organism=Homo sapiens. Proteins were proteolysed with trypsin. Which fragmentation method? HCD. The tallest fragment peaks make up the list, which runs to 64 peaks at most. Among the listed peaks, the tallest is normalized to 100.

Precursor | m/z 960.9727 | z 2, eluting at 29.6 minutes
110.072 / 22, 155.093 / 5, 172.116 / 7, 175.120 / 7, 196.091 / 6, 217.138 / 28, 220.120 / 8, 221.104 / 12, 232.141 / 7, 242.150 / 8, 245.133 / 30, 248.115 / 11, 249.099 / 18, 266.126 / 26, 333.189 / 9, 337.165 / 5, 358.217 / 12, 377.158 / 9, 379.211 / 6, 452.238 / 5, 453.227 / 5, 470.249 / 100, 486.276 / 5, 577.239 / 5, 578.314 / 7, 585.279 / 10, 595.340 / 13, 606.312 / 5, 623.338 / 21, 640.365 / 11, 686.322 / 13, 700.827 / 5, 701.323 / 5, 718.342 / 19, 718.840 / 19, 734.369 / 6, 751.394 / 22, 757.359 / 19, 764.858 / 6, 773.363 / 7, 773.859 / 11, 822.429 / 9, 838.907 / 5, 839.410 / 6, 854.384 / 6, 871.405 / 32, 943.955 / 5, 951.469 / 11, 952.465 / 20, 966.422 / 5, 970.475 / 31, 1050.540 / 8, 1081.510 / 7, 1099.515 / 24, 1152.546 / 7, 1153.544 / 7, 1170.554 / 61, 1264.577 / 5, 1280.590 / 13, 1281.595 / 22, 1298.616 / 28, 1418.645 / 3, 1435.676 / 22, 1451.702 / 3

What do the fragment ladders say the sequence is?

Precursor (2+) at m/z 960.9727: neutral mass 1919.931 Da.

y series, read from the C-terminus, beginning at water plus a proton (19.018):
y1 175.120: +156.102 = R
y2 232.141: +57.021 = G
y3 333.189: +101.048 = T
y4 470.249: +137.060 = H
y5 585.279: +115.030 = D
y6 686.322: +101.043 = T
y7 757.359: +71.037 = A
y8 871.405: +114.046 = N
y9 970.475: +99.070 = V
y10 1099.515: +129.040 = E
y11 1170.554: +71.039 = A
y12 1298.616: +128.062 = Q
y13 1435.676: +137.060 = H
The last y ion falls 485.26 short of MH+, which corresponds to a gap, left open

We read the b series from the N-terminus, starting from a proton (1.007):
b2 245.133: +244.126 = perhaps F + P, or L/I + M (order unknown)
b3 358.217: +113.084 = L/I
b4 486.276: +128.059 = Q
b5 623.338: +137.062 = H
b6 751.394: +128.056 = Q
b7 822.429: +71.035 = A
b8 951.469: +129.040 = E
b9 1050.540: +99.071 = V
b(n) 1451.702: +401.162 = a gap, left open

That gives <244.126>LQHQAEVNATDHTGR; these steps do not settle the rest. Any L could be I.

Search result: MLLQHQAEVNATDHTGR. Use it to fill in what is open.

The gap of 244.126 is ML, calculated 244.125.
Peptide mass: 1919.927 Da (calculated).

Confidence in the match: 99%
Interpreted peaks:
110.072,H immonium
175.120,y1
217.138,a2
232.141,y2
242.150,internal-LQ
245.133,b2
266.126,internal-QH
333.189,y3
337.165,internal-HQA
358.217,b3
379.211,internal-LQH
452.238,y4-H2O
453.227,y4-NH3
470.249,y4
486.276,b4
585.279,y5
595.340,a5
606.312,b5-NH3
623.338,b5
686.322,y6
718.342,y13²⁺
718.840,y13²⁺+i
734.369,b6-NH3
751.394,b6
757.359,y7
773.363,y14-H2O²⁺
773.859,y14-NH3²⁺
822.429,b7
838.907,y15²⁺
839.410,y15²⁺+i
854.384,y8-NH3
871.405,y8
951.469,b8
952.465,p-NH3²⁺
970.475,y9
1050.540,b9
1081.510,y10-H2O
1099.515,y10
1152.546,y11-H2O
1153.544,y11-H2O+i
1170.554,y11
1280.590,y12-H2O
1281.595,y12-NH3
1298.616,y12
1418.645,y13-NH3
1435.676,y13
1451.702,b13